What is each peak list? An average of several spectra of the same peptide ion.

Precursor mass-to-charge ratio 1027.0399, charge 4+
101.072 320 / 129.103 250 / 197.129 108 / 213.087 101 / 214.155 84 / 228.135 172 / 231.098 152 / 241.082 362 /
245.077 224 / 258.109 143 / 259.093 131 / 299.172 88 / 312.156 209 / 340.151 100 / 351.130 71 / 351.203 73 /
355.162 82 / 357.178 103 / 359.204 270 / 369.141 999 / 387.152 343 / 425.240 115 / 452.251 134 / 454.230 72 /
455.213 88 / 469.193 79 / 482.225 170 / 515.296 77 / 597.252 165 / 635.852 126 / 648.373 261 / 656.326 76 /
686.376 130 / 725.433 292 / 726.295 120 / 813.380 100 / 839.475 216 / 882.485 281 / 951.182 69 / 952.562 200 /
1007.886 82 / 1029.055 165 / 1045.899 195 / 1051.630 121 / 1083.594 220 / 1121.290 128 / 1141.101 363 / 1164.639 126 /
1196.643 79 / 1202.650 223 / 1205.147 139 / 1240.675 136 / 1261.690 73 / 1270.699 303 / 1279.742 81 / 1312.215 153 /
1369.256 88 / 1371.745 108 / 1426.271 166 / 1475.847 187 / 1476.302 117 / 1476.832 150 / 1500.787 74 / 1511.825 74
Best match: EEQLDELLNAVDITLKPEQIAELETPYKPHPVTGFK, very high
PTMs: none
Matched intensity: 68%
Backbone bonds with an ion: 19 of 35
Ion assignments: 369.14 [b3-H2O] | 1141.10 [y20++] | 241.08 [b2-H2O] | 387.15 [b3] | 101.07 [immonium Q] | 1270.70 [y11] | 882.49 [y8] | 648.37 [y6] | 129.10 [y1-H2O] | 245.08 [internal DE] | 1202.65 [y32+++] | 1083.59 [y29+++] | 1045.90 [y28+++] | 228.14 [internal LN] | 482.23 [b4-H2O] | 1426.27 [y25++] | 597.25 [b5-H2O] | 1312.22 [y23++] | 231.10 [a2] | 258.11 [internal EQ] | 1205.15 [y21++] | 452.25 [y4] | 259.09 [b2] | 686.38 [y12++] | 1121.29 [y30+++] | 635.85 [y11++] | 726.30 [b6-H2O] | 197.13 [internal PV] | 1371.75 [y12] | 357.18 [internal QLD] | 299.17 [internal LNA] | 1007.89 [y27+++] | 355.16 [internal PEQ] | 1196.64 [y21-NH3++] | 1500.79 [y13] | 1261.69 [y22++] | 351.20 [y3] | 951.18 [y25+++]

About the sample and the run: The sample was taken from Escherichia coli. Fragmentation by HCD.